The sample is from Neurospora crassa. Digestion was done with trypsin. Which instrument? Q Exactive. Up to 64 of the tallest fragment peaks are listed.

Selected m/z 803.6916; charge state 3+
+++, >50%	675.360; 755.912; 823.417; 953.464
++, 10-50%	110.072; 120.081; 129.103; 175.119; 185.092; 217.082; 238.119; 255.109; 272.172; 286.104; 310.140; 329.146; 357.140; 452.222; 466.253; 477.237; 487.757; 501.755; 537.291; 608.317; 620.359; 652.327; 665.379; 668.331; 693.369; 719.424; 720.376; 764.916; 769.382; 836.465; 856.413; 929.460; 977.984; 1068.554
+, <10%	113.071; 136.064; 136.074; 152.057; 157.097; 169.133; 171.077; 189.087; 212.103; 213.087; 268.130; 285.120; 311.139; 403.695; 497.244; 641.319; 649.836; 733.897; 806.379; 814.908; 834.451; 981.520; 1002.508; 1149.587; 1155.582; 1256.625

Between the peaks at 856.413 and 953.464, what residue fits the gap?
Difference 97.051, in line with proline (P) (residue mass 97.053).

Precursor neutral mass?
2408.053 Da, from (m/z − 1.00728) × 3.

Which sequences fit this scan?
TDS[Phospho]APPDPNREPVPSTMAGHPR
Confidence: 0.95

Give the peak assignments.
  175.119 y1
  272.172 y2
  466.253 y4
  537.291 y5
  668.331 y6
  769.382 y7
  856.413 y8
  953.464 y9
  477.237 y9++
  1149.587 y11
  823.417 y15++
  929.460 y17++
  977.984 y18++
  217.082 b2
  814.908 y15-NH3++
  286.104 b3-H3PO4
  357.140 b4-H3PO4
  189.087 a2
  157.097 internal PS-CO
  185.092 internal PS
  212.103 internal PN
  213.087 internal PD
  310.140 internal PPD
  693.369 internal PNREPV
  110.072 immonium H

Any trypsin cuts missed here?
1, C-terminal to R10.

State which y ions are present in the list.
y1, y2, y4, y5, y6, y7, y8, y9, y11, y15, y17 and y18.

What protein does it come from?
PH domain-containing protein (NCU02750, Q7SGA0), residues 567 to 588.